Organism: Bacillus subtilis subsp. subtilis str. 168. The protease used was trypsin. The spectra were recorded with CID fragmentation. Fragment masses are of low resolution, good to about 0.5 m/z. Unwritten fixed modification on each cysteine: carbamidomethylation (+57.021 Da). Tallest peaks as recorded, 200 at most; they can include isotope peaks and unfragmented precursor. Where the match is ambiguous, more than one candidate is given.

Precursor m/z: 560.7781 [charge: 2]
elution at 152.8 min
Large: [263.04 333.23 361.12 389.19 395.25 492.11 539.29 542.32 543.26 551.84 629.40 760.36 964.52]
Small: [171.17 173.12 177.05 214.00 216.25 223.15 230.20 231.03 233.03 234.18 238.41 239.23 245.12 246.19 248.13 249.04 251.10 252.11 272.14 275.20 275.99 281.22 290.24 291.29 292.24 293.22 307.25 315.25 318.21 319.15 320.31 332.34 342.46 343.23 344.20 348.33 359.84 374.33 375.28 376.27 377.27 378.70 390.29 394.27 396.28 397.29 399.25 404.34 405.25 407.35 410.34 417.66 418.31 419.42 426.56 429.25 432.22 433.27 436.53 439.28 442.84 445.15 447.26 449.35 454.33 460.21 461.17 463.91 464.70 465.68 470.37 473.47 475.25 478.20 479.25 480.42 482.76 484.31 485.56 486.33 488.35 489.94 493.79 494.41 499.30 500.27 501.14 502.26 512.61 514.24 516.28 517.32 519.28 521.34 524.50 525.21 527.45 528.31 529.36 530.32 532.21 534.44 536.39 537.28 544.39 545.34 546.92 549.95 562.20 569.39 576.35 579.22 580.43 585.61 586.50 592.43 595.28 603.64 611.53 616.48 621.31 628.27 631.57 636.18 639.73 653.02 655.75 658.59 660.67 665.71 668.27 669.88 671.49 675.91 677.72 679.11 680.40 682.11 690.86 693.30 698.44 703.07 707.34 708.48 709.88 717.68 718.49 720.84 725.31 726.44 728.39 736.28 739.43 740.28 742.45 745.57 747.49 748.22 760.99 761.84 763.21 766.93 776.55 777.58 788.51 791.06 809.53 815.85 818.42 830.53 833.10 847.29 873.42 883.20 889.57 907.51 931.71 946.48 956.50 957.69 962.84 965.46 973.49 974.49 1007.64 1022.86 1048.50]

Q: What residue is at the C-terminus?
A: Lysine, i.e. K.

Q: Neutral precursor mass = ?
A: A neutral mass of 1119.542 Da follows from (m/z − 1.00728) × 2.

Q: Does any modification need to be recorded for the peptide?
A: Yes. Mods: carbamylation on the N-terminus.

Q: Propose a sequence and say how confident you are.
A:
1) (+43.01)-LGFMSFFTK, 90%

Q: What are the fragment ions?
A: 214.00 b2, 248.13 y2, 333.23 a3, 361.12 b3, 395.25 y3, 396.28 y3 isotope, 454.33 y7 2+, 482.76 y8 2+, 492.11 b4, 542.32 y4, 551.84 precursor-H2O 2+, 579.22 b5, 629.40 y5, 708.48 b6-H2O, 726.44 b6, 742.45 y6-H2O, 760.36 y6, 873.42 b7, 907.51 y7, 964.52 y8, 965.46 y8 isotope, 974.49 b8

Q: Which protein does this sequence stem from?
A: Dihydrolipoyllysine-residue succinyltransferase component of 2-oxoglutarate dehydrogenase complex (odhB, P16263), residues 243 to 251.

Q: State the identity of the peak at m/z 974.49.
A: For m/z 974.49, the assignment is b8: the first 8 residues (LGFMSFFT), charge 1+.

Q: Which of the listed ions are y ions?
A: y2, y3, y4, y5, y6, y7 and y8.